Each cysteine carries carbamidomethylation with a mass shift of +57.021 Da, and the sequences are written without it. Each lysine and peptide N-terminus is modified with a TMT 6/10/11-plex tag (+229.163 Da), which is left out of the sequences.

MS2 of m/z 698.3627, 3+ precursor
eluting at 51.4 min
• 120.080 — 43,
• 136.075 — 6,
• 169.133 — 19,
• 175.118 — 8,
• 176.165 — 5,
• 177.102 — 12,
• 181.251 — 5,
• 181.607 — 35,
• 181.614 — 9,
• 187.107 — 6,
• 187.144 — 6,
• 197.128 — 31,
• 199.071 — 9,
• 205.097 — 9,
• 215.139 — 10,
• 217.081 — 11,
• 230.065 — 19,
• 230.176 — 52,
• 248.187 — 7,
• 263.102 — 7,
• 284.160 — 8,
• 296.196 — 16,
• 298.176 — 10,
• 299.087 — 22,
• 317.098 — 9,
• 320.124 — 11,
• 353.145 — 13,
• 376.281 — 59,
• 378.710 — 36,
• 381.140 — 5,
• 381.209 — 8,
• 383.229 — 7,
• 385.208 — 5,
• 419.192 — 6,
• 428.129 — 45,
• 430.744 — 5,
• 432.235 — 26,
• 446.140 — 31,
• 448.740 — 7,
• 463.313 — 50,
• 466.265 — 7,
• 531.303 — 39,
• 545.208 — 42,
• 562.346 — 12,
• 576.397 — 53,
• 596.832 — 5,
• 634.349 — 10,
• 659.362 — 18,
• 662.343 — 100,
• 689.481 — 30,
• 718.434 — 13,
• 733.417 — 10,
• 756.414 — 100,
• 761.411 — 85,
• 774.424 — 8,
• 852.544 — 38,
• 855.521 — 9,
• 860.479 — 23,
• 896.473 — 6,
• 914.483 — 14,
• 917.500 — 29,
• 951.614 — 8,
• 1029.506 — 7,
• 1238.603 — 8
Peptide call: SDVMVVGFDGTPD(-18.01)GEK (prob. 85%); or SDVMVVGFDGTPDGE(-18.01)K (prob. 5%)
The fragments leave the site open.
Modifications: dehydration on D13
Molecular formula: C86[13C]8H147N19[15N]2O30S
Monoisotopic mass: 2092.0553 Da
Precursor mass error: +5.3 ppm
Matched intensity: 50%
Bond coverage: 12 of 15
Protein match: Ribose import binding protein RbsB (rbsB, P02925)
Measured neutral mass: 2092.066 Da
Order taken from the database: S1-D2, G10-T11, G14-E15
Assignments (first sequence): {"376.281": "y1", "562.346": "y3", "659.362": "y4", "756.414": "y5", "378.710": "y5^2", "914.483": "y7", "1029.506": "y8", "432.235": "b2", "531.303": "b3", "662.343": "b4", "761.411": "b5", "860.479": "b6", "917.500": "b7", "896.473": "y7-H2O", "448.740": "y7-H2O^2", "634.349": "a4", "733.417": "a5", "177.102": "int. GF-CO", "205.097": "int. GF", "263.102": "int. FD", "320.124": "int. GFD", "353.145": "int. GTPD(-18.01)", "419.192": "int. VGFD", "120.080": "Imm-F"}

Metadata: The sample comes from Escherichia coli. Sample details: strain: DH5-alpha; material: cell lysate digest; medium: LB broth. Digestion protease: trypsin. The peptide ions were fragmented by HCD; the mass spectrometer was Orbitrap Fusion.